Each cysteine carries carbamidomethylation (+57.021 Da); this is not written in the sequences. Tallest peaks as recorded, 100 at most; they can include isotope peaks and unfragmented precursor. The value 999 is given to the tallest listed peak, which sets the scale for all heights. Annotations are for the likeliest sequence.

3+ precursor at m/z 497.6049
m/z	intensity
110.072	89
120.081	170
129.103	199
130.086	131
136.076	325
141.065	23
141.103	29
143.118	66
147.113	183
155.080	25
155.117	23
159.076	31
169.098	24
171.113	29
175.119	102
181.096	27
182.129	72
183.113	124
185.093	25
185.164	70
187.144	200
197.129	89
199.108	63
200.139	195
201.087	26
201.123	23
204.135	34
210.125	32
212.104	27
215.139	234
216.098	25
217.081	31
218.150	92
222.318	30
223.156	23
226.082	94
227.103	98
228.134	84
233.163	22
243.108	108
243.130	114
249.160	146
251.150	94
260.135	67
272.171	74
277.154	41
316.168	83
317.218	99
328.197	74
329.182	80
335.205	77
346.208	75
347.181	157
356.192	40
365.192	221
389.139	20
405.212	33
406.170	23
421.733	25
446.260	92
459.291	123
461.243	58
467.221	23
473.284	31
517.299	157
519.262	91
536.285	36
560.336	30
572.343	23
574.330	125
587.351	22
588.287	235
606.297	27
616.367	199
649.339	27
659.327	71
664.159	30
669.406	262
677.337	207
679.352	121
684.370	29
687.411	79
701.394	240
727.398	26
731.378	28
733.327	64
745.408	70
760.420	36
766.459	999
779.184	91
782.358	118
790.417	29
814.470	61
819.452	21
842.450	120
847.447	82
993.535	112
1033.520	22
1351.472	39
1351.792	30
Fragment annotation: 110.072 Imm-H, 129.103 y1-H2O, 130.086 y1-NH3, 147.113 y1, 200.139 y2-H2O, 201.123 y2-NH3, 216.098 int GSA, 218.150 y2, 223.156 a2, 251.150 b2, 260.135 b5++, 328.197 y3-H2O, 329.182 y3-NH3, 346.208 y3, 347.181 b3-H2O, 356.192 int LNQ, 365.192 b3, 459.291 y4, 519.262 b5, 587.351 y5, 588.287 b6-H2O, 606.297 b6, 649.339 a7, 659.327 b7-H2O, 677.337 b7, 684.370 y6-NH3, 701.394 y6, 790.417 b8, 814.470 y7
Proposed sequence: HLNPGSALNQIQAK
Certainty: very high
Calculated monoisotopic mass: 1489.8001 Da; Share of listed intensity explained: 32%; Protein: 3-ketoacyl-CoA thiolase (BJF96_g5580, A0A2J8C2M8); Residues: 10-23; Taxon: Verticillium dahliae

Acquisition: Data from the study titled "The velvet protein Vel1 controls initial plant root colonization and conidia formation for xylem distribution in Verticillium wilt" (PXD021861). Sampled organism(s): Verticillium dahliae JR2. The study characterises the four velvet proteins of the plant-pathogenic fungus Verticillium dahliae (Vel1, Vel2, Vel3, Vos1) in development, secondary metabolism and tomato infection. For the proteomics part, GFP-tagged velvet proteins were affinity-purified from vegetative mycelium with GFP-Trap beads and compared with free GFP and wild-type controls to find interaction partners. The digesting enzyme was trypsin. The peptides were measured on Q Exactive HF. Peaks come from MaxQuant's processed lists, in which most multiply charged fragments are given as 1+.